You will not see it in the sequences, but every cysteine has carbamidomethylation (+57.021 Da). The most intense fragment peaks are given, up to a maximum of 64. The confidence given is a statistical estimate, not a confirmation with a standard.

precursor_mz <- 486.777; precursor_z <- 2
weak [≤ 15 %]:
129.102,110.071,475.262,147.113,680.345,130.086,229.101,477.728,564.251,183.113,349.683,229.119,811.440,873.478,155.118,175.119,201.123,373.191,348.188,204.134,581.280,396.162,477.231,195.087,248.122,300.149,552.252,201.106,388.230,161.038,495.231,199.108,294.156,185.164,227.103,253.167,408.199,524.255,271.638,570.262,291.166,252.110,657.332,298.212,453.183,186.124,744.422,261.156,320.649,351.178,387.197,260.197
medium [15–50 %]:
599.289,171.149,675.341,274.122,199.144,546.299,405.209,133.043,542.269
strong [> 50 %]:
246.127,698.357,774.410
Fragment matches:
ion	m/z
y8	774.410
a2	171.149
y7	675.341
b2	199.144
y6	546.299
y5	475.262
y9	873.478
y1	175.119
y4	388.230
y7-H2O	657.332
b3	298.212
First choice: VVVEASGGVR
Certainty: 99%
Runners-up: none close
Chemical formula: C41H73N13O14
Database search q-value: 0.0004
Protein match: Probable nicotinate-nucleotide pyrophosphorylase [carboxylating] (nadC, A0A857DFC3)
Organism: Dehalobacter restrictus
Neutral mass: 971.539 Da
Order not shown by the fragments: G7-V9

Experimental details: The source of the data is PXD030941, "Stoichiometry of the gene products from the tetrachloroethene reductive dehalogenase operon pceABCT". The sample derives from Dehalobacter restrictus. Digestion protease: trypsin. Instrument used: Orbitrap Exploris 480. Fragmentation used: HCD.